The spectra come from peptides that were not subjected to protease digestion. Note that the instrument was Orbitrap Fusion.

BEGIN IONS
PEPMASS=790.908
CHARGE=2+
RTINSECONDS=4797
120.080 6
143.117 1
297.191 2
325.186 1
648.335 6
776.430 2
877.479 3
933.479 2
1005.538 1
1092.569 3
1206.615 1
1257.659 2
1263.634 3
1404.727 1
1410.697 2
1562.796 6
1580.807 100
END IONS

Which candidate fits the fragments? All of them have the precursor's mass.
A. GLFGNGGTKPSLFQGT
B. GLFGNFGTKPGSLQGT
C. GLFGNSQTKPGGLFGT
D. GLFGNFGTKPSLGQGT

C, i.e. GLFGNSQTKPGGLFGT. Ion types: b and y; matched: 6 for A, 5 for B, 11 for C and 5 for D.

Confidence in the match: almost certain, 99%
Interpreted peaks: 648.335 -> y7; 776.430 -> y8 +K; 877.479 -> y9 +T; 1005.538 -> y10 +Q; 1092.569 -> y11 +S; 1206.615 -> y12 +N; 1263.634 -> y13 +G; 1410.697 -> y14 +F; 933.479 -> b9; 1257.659 -> b13; 1404.727 -> b14 +F; 143.117 -> a2; 1580.807 -> parent; 325.186 -> int. PGGL; 120.080 -> immonium F